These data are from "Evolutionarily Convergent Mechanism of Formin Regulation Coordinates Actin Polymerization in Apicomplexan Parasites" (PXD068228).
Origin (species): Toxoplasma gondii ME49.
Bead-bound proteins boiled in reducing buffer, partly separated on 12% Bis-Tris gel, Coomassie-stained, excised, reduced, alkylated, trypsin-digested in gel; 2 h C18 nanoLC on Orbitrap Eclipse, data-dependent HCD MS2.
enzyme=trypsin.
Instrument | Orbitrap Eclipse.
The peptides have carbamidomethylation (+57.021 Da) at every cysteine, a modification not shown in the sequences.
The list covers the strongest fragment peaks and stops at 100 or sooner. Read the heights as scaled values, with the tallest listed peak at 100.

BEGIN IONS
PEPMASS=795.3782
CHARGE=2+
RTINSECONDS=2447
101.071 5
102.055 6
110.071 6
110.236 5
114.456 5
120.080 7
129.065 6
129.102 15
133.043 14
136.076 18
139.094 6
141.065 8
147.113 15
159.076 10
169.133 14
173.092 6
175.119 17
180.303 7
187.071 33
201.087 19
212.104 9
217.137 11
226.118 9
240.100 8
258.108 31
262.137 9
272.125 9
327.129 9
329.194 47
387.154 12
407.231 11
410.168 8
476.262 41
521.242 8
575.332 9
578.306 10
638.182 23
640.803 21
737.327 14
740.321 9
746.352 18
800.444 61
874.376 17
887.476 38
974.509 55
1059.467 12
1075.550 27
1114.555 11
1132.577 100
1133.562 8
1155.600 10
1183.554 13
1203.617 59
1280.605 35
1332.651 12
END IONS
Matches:
  GEAEAGTSSPQVFPGR: near certain, 99%
Chemical formula: C67H104N20O25
Calculated monoisotopic mass: 1588.7481 Da
Mass error: -4.0 ppm
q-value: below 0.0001
Residues the ladder does not order: G1-E2, P10-Q11, P14-G15
Peak annotations: 175.119 y1 | 329.194 y3 | 476.262 y4 | 575.332 y5 | 800.444 y7 | 887.476 y8 | 974.509 y9 | 1075.550 y10 | 1132.577 y11 | 1203.617 y12 | 1332.651 y13 | 187.071 b2 | 258.108 b3 | 387.154 b4 | 1114.555 y11-H2O | 240.100 b3-H2O | 159.076 a2 | 129.065 int. AG | 173.092 int. EA-CO | 201.087 int. EA | 226.118 int. PQ | 272.125 int. AEA | 101.071 imm(Q) | 102.055 imm(E) | 120.080 imm(F)